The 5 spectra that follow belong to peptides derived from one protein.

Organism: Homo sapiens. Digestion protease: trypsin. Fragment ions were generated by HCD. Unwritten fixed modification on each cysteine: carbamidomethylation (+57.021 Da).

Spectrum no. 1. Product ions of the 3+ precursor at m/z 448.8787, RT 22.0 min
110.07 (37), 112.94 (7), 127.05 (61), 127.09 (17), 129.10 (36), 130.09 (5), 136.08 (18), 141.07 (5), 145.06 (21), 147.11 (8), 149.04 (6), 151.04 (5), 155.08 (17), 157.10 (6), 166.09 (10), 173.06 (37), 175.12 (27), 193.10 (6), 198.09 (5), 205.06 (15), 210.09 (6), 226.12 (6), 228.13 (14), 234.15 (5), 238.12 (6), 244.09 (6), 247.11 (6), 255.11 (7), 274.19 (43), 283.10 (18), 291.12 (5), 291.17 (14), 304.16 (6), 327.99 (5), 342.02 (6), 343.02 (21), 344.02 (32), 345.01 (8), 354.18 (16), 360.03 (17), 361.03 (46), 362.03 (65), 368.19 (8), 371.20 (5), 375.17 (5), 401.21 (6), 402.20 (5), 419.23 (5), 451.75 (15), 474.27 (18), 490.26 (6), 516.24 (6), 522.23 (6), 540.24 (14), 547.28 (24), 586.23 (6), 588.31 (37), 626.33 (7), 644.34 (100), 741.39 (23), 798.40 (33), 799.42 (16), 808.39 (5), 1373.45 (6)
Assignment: GDAGVM[+15.9949]GPPGAQGSK [very high]
Fragment assignments: 129.10 = y1-H2O; 130.09 = y1-NH3; 145.06 = a2; 147.11 = y1; 173.06 = b2; 226.12 = internal PGA; 228.13 = internal AGV; 234.15 = y2; 244.09 = b3; 283.10 = b4-H2O; 291.17 = y3; 354.18 = internal PGAQ; 371.20 = y8^2; 375.17 = internal AGVM[+15.9949]; 401.21 = y4-H2O; 402.20 = y4-NH3; 419.23 = y4; 490.26 = y5; 540.24 = b7-CH4SO; 547.28 = y6; 586.23 = b7-H2O; 626.33 = y7-H2O; 644.34 = y7; 741.39 = y8

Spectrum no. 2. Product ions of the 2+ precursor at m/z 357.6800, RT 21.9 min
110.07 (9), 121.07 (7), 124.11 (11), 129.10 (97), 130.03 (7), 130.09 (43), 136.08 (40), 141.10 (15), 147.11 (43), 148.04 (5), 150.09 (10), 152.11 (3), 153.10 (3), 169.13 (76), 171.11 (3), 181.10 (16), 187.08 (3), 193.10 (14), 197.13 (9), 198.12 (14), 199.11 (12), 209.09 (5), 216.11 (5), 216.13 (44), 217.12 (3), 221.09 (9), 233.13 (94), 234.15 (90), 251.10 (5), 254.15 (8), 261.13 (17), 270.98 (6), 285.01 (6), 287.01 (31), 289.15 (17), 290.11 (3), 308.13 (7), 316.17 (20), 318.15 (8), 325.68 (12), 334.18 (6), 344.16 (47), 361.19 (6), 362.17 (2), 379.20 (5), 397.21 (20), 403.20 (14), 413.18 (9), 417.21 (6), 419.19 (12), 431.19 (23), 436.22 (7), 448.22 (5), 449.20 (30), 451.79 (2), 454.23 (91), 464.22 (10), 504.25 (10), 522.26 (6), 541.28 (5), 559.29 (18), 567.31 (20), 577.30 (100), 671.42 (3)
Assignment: M[+15.9949]LGYSK [very high]
Fragment assignments: 129.10 = y1-H2O; 130.09 = y1-NH3; 136.08 = Imm-Y; 147.11 = y1; 171.11 = internal LG; 193.10 = internal GY-CO; 197.13 = b2-CH4SO; 216.13 = y2-H2O; 217.12 = y2-NH3; 221.09 = internal GY; 233.13 = a2; 234.15 = y2; 251.10 = internal YS; 254.15 = b3-CH4SO; 261.13 = b2; 290.11 = internal GYS-H2O; 308.13 = internal GYS; 318.15 = b3; 325.68 = prec-CH4SO^2; 334.18 = internal LGY; 379.20 = y3-H2O; 397.21 = y3; 417.21 = b4-CH4SO; 436.22 = y4-H2O; 454.23 = y4; 504.25 = b5-CH4SO; 567.31 = y5

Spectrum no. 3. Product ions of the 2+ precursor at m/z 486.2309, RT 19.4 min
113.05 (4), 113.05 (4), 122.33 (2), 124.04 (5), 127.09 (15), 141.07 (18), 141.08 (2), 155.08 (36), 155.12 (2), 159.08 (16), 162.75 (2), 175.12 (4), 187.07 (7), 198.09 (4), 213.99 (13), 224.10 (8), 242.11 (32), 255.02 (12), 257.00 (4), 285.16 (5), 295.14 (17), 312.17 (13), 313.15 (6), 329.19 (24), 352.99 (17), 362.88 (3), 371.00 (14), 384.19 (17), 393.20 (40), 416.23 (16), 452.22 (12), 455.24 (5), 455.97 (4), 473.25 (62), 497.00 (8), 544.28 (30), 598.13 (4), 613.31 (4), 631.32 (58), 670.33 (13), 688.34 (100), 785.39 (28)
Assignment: GEPGSAGSPGR [very high]
Fragment assignments: 127.09 = internal PG-CO; 155.08 = internal PG; 159.08 = a2; 175.12 = y1; 187.07 = b2; 224.10 = internal PGS-H2O; 242.11 = internal PGS; 312.17 = y3-NH3; 313.15 = internal PGSA; 329.19 = y3; 384.19 = y9-H2O^2; 393.20 = y9^2; 416.23 = y4; 455.24 = y5-H2O; 473.25 = y5; 544.28 = y6; 613.31 = y7-H2O; 631.32 = y7; 670.33 = y8-H2O; 688.34 = y8; 785.39 = y9

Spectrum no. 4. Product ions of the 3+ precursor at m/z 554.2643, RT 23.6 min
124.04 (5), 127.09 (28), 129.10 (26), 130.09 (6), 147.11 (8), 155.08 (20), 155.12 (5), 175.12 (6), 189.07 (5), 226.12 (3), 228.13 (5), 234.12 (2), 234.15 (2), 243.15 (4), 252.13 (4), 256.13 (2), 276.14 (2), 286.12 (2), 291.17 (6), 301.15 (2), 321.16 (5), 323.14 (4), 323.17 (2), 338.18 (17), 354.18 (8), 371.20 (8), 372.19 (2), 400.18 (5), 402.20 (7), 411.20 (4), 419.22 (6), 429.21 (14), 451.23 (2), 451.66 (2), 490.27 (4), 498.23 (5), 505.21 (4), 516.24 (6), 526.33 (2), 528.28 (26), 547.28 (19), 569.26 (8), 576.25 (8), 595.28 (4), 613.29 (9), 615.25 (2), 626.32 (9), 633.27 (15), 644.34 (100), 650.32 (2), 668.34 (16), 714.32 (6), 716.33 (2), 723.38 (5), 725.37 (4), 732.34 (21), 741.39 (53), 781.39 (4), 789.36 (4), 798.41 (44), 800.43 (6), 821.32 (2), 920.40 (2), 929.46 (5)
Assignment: GM[+15.9949]KGDAGVMGPPGAQGSK [very high]
Fragment assignments: 127.09 = internal GP-CO; 129.10 = y1-H2O; 130.09 = y1-NH3; 147.11 = y1; 155.08 = internal GP; 189.07 = internal MG; 226.12 = internal PGA; 228.13 = internal AGV; 234.15 = y2; 252.13 = internal GPP; 276.14 = internal M[+15.9949]K; 286.12 = internal MGP; 291.17 = y3; 301.15 = internal KGD; 323.17 = internal PPGA; 354.18 = internal PGAQ; 371.20 = y8^2; 372.19 = internal KGDA; 402.20 = y4-NH3; 411.20 = internal PGAQG; 419.22 = y4; 451.23 = internal PPGAQ; 490.27 = y5; 498.23 = internal PGAQGS; 505.21 = b5; 547.28 = y6; 576.25 = b6; 615.25 = b7-H2O; 626.32 = y7-H2O; 633.27 = b7; 644.34 = y7; 668.34 = b8-CH4SO; 714.32 = b16^2; 723.38 = y8-H2O; 732.34 = b8; 741.39 = y8; 781.39 = y9-NH3; 798.41 = y9; 920.40 = b10; 929.46 = y10

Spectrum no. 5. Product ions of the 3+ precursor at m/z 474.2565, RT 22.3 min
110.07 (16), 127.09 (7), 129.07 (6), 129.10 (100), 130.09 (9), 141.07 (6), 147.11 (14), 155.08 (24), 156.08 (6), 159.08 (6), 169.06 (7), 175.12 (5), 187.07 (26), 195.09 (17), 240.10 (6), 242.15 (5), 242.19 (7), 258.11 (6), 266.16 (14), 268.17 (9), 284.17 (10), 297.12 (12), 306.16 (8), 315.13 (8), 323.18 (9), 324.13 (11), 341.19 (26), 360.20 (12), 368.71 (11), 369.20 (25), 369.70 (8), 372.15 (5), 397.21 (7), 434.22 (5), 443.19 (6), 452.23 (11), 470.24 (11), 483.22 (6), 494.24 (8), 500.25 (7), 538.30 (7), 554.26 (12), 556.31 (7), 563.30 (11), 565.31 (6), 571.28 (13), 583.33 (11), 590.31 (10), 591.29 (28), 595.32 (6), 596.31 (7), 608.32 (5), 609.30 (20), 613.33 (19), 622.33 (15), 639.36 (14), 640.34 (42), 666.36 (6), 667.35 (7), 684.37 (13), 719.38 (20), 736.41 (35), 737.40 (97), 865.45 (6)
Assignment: IKGEQGAPGLQ[+0.9840]GHK [very high]
Fragment assignments: 110.07 = Imm-H; 129.10 = y1-H2O; 130.09 = y1-NH3; 147.11 = y1; 242.19 = b2; 266.16 = y2-H2O; 268.17 = internal PGL; 284.17 = y2; 297.12 = internal GEQ-H2O; 315.13 = internal GEQ; 323.18 = y3-H2O; 324.13 = internal Q[+0.9840]GH; 341.19 = y3; 369.20 = y7^2; 372.15 = internal GEQG; 397.21 = internal PGLQ[+0.9840]; 452.23 = y4-H2O; 470.24 = y4; 538.30 = b5-H2O; 556.31 = b5; 583.33 = y5; 591.29 = internal PGLQ[+0.9840]GH; 595.32 = b6-H2O; 596.31 = b6-NH3; 613.33 = b6; 640.34 = y6; 666.36 = b7-H2O; 667.35 = b7-NH3; 684.37 = b7; 737.40 = y7; 865.45 = y9

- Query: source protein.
  Macrophage receptor MARCO (MARCO, Q9UEW3).

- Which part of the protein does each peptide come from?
  IKGEQGAPGLQGHK (146-159), GMKGDAGVMGPPGAQGSK (262-279), GDAGVMGPPGAQGSK (265-279), GEPGSAGSPGR (322-332), MLGYSK (462-467).

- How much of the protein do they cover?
  9% coverage, from 49 of 520 residues.